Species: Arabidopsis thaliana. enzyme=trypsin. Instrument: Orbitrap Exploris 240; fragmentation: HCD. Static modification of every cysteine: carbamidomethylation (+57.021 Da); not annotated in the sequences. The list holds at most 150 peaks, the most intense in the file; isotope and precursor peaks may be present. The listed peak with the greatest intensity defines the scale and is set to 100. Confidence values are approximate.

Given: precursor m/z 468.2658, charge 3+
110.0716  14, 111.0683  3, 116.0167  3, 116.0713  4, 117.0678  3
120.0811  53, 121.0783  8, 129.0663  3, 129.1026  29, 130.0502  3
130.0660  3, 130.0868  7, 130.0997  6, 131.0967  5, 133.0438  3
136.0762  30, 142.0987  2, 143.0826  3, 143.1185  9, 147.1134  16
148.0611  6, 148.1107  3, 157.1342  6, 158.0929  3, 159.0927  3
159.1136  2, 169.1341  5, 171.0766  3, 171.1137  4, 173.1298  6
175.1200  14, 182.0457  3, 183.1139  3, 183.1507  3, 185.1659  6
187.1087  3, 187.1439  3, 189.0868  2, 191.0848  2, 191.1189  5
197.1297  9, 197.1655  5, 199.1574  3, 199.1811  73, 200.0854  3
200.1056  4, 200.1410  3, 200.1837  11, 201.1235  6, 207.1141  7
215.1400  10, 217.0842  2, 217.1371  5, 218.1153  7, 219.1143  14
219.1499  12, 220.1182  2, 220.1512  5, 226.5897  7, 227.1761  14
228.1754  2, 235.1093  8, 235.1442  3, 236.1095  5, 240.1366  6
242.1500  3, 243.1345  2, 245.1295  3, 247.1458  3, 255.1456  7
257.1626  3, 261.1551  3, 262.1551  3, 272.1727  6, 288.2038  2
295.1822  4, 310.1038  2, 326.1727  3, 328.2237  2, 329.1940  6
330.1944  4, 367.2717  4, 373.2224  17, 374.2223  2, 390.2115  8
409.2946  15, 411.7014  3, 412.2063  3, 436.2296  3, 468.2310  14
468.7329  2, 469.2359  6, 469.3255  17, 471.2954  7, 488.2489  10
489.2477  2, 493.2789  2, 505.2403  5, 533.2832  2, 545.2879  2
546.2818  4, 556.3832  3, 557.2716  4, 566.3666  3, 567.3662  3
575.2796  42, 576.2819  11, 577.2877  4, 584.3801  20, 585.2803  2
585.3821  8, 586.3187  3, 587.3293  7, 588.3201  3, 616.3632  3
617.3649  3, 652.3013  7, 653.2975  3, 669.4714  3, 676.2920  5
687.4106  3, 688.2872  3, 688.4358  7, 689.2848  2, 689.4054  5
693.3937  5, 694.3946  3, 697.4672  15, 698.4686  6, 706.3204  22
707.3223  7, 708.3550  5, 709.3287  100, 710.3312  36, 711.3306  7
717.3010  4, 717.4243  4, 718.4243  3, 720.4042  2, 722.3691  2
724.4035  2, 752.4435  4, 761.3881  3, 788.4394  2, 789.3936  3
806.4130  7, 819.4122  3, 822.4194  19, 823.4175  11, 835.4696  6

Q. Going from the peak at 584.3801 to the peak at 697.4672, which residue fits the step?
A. Peak-to-peak difference 113.0871; matches leucine or isoleucine (L/I), residue mass 113.0841.

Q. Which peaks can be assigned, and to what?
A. 175.1200 y1, 272.1727 y2, 373.2224 y3, 488.2489 y4, 575.2796 y5, 706.3204 y6, 819.4122 y7, 257.1626 b2, 471.2954 b4, 584.3801 b5, 697.4672 b6, 158.0929 y1-NH3, 255.1456 y2-NH3, 557.2716 y5-H2O, 240.1366 b2-NH3, 120.0811 b2-H2O++, 566.3666 b5-H2O, 556.3832 a5, 669.4714 a6, 328.2237 internal TLL, 374.2223 y3 M+1, 489.2477 y4 M+1, 576.2819 y5 M+1, 577.2877 y5 M+2, 585.3821 b5 M+1, 698.4686 b6 M+1, 707.3223 y6 M+1

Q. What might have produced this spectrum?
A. KQTLLLMSDTPR, probability 99%
Looks chimeric with: IIGFDNTR, 2+, precursor 468.25. Ions: 227.1761 b2, 390.2115 y3, 505.2403 y4, 709.3287 y6, 761.3881 b7, 822.4194 y7